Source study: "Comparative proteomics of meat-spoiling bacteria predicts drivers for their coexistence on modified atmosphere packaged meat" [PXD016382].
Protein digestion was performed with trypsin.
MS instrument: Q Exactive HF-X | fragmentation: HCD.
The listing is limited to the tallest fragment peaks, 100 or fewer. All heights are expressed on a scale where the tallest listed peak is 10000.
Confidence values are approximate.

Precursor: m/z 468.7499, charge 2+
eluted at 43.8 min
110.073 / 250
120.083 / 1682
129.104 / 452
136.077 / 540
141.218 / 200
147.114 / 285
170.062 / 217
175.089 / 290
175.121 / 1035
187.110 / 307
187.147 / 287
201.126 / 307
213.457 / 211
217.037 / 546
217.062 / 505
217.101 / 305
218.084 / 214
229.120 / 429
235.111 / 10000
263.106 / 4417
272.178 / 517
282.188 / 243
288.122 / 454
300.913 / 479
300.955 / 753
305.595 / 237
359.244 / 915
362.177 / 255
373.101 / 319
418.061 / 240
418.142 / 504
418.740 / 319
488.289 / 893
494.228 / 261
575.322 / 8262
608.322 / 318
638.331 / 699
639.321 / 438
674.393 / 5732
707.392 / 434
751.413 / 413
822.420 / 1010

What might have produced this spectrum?
DFVSEAIR
Est. probability: 98%

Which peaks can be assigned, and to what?
imm(F) (120.083); y1 (175.121); internal VS (187.110); a2 (235.111); b2 (263.106); internal SEA (288.122); y3 (359.244); b3 (362.177); y4 (488.289); y5 (575.322); y6 (674.393)

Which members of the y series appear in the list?
y1, y3, y4, y5 and y6.

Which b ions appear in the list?
b2 and b3.

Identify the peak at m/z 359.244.
Ion y3 is the peak at m/z 359.244: the last 3 residues (AIR), charge 1+.